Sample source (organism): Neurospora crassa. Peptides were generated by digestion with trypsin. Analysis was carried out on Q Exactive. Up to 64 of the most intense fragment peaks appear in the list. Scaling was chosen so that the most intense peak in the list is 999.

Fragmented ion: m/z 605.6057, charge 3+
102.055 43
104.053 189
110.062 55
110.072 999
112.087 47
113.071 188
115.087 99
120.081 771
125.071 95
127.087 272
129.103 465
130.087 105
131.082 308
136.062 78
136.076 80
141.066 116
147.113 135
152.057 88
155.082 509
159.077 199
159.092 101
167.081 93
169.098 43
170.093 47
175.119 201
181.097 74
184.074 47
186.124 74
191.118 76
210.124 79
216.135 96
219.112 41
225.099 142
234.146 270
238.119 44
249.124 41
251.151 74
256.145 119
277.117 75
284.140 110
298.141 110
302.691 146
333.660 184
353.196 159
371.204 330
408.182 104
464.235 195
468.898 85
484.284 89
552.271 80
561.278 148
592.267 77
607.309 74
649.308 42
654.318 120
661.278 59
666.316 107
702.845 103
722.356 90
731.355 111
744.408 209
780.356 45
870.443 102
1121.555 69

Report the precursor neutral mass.
The neutral mass is 1813.795 Da, from (m/z − 1.00728) × 3.

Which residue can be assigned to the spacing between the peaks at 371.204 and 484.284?
Delta = 113.080; match: leucine or isoleucine (L/I) (residue mass 113.084).

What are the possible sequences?
GTPGPWGGHGS(ph)PYLHSK, 99%

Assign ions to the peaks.
147.113: y1, 234.146: y2, 371.204: y3, 484.284: y4, 744.408: y6, 780.356: y14++, 159.077: b2, 129.103: y1-H2O, 130.087: y1-NH3, 216.135: y2-H2O, 353.196: y3-H2O, 870.443: y8-H3PO4, 1121.555: y11-H3PO4, 561.278: y11-H3PO4++, 654.318: y12-H3PO4++, 702.845: y13-H3PO4++, 731.355: y14-H3PO4++, 141.066: b2-H2O, 238.119: b3-H2O, 131.082: a2, 127.087: internal PG-CO, 155.082: internal PG, 225.099: internal HS, 251.151: internal LH, 256.145: internal PW-CO, 284.140: internal PW, 592.267: internal PWGGHG, 110.072: imm(H), 136.076: imm(Y), 159.092: imm(W)

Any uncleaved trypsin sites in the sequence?
No.

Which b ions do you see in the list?
b2.

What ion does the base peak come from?
The ion imm(H) gives the peak at m/z 110.072; it corresponds to the immonium ion of histidine.